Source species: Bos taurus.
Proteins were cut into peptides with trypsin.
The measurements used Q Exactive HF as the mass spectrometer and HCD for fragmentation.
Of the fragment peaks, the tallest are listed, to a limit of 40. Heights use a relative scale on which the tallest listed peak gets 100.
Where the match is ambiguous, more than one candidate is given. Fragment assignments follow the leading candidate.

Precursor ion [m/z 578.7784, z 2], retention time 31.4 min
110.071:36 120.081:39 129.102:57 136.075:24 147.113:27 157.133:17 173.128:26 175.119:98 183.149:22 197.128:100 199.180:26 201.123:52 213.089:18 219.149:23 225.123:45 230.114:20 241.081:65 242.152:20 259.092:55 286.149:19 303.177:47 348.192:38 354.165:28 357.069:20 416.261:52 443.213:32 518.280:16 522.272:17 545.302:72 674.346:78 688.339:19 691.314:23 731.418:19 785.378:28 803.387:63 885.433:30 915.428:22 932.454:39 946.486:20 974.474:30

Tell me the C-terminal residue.
R, arginine.

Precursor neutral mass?
1155.542 Da, which is the difference m/z − 1.00728 multiplied by 2.

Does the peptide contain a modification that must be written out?
Yes, namely cyclisation to pyroglutamate on the N-terminus.

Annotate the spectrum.
175.119: y1
197.128: a2
225.123: b2
241.081: int(EE-H2O)
259.092: int(EE)
286.149: y2-NH3
303.177: y2
354.165: b3
416.261: y3
545.302: y4
674.346: y5
785.378: y6-H2O
803.387: y6

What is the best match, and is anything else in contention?
(pyro)-QLEEEELQR - near certain, 99%

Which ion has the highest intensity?
m/z 197.128 represents a2, namely the first 2 residues (QL), charge 1+, minus CO.

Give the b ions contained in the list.
b2 and b3.

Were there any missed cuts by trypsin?
No, none.

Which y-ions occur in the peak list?
y1, y2, y3, y4, y5 and y6.